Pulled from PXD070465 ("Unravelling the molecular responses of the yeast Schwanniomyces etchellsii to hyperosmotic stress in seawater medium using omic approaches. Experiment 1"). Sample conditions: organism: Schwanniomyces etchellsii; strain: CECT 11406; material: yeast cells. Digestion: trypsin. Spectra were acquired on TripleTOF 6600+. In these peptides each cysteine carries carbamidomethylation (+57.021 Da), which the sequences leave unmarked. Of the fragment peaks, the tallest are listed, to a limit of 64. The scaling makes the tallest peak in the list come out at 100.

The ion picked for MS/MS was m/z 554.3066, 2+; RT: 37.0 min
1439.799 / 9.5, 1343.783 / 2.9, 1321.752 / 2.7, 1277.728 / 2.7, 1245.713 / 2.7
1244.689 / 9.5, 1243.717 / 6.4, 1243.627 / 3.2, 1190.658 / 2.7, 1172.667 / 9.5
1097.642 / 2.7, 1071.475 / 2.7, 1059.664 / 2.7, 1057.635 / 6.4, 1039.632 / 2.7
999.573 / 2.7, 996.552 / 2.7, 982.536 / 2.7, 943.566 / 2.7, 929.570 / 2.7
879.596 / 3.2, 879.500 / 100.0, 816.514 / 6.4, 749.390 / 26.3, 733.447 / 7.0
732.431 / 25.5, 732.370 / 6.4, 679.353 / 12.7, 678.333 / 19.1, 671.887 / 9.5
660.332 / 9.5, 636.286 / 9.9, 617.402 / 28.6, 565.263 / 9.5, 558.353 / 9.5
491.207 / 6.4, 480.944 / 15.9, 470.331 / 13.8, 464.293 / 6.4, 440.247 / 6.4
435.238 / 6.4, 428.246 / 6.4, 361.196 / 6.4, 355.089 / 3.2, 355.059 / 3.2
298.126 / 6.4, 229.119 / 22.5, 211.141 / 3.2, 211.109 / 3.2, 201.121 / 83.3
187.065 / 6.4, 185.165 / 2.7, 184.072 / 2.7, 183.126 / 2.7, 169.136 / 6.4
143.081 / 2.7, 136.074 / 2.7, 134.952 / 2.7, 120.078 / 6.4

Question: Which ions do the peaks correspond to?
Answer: y4 (470.331), y5 +F (617.402), y6 +D (732.431), y7 +F (879.500), y7 2+ (440.247), b2 +DI (229.119), b4 +FD (491.207), b2-H2O (211.109), a2 (201.121), immonium F (120.078)

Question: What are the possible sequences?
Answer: DIFDFPLIK
Reliability: 95%
Runners-up: none close

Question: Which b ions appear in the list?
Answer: b2 and b4.

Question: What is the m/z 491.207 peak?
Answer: mz=491.207; ion=b4; description=the first 4 residues (DIFD), charge 1+

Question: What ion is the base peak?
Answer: The ion y7 gives the peak at m/z 879.500; it corresponds to the last 7 residues (FDFPLIK), charge 1+.